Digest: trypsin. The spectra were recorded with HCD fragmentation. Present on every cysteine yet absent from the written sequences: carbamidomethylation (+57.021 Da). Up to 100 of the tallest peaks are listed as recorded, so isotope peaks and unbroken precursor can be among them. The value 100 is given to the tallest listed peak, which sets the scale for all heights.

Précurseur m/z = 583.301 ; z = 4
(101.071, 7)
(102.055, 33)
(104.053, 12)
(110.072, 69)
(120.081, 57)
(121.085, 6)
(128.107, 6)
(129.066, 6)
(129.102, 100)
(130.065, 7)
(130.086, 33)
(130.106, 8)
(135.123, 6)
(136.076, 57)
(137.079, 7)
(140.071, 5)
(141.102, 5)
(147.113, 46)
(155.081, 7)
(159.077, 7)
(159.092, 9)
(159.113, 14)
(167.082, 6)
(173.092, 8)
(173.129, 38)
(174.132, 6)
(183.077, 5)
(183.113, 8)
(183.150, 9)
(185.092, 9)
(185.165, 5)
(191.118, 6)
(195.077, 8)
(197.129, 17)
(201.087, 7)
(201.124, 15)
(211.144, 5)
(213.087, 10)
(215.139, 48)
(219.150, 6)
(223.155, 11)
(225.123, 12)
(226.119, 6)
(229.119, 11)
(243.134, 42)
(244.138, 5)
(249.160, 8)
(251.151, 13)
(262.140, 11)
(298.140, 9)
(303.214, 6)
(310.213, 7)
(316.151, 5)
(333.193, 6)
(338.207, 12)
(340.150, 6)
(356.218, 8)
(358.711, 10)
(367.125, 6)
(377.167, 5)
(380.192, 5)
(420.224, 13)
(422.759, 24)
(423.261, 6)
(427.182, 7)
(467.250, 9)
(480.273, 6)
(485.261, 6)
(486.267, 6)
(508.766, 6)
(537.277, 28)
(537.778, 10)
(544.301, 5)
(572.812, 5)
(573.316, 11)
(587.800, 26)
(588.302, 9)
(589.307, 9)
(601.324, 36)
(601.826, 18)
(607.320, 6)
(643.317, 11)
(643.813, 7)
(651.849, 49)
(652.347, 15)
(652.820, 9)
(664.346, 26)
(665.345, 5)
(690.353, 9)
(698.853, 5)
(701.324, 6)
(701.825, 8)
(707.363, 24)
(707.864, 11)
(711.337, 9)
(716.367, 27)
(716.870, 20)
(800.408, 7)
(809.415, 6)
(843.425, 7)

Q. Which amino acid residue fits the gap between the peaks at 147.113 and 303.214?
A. With a residue mass of 156.101, arginine (R) matches the gap of 156.101.

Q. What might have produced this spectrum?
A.
#1 ELLELDSVETGGQDSVRQARK (confidence 0.90)

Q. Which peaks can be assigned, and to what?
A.
129.102 → y_1-H2O
651.849 → y_12++
215.139 → a_2
147.113 → y_1
243.134 → b_2
601.324 → y_11++
102.055 → a_1
130.086 → y_1-NH3
716.367 → y_13++
422.759 → y_7++
707.363 → y_13-H2O++
716.870 → y_13++ isotope
601.826 → y_11++ isotope
652.347 → y_12++ isotope
338.207 → b_3-H2O
225.123 → b_2-H2O
707.864 → y_13-H2O++ isotope
298.140 → int(LDS-H2O)
467.250 → b_4-H2O
356.218 → b_3
130.106 → y_1-H2O isotope
101.071 → immonium Q
800.408 → b_7
303.214 → y_2
485.261 → b_4
809.415 → y_15++
423.261 → y_7++ isotope
480.273 → y_8++
572.812 → y_10++
316.151 → int(LDS)
244.138 → b_2 isotope
544.301 → y_9++

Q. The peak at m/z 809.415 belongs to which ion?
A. The signal at m/z 809.415 is annotated y_15++: the last 15 residues (SVETGGQDSVRQARK), charge 2+.